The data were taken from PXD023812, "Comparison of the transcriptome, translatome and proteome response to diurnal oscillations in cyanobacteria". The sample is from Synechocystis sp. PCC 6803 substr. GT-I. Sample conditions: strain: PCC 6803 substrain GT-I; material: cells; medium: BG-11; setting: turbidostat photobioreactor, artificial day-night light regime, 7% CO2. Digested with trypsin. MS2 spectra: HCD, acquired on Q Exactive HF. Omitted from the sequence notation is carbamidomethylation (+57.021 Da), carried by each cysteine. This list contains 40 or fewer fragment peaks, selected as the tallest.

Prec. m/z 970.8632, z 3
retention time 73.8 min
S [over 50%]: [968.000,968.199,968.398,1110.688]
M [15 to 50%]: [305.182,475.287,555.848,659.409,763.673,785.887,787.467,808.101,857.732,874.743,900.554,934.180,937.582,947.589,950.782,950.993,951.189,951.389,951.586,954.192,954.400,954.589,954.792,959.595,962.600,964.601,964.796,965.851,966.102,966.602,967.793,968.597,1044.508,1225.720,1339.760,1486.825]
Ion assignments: y3 +GTK 305.18; y5 +GI 475.29; y7 +AI 659.41; y8 +Q 787.47; y9 +L 900.55; y11 +PL 1110.69; y11^2 555.85; y12 +D 1225.72; y13 +N 1339.76; y14 +F 1486.83; b11 1044.51
Peptide call: LGNAVYSNPGAIGPLFNDPLLQAIGIGTK - 90%
Modified residues: none
Theoretical neutral mass: 2909.5651 Da
Error: +0.9 ppm
Intensity explained: 26%
Bonds covered: 10 of 28
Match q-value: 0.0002
Protein's organism: Synechocystis sp.
Precursor neutral mass: 2909.568 Da
Order not fixed by the main ion series: L1-A11, I12-L15, P19-L20, A23-I24, G25-I26, G27-K29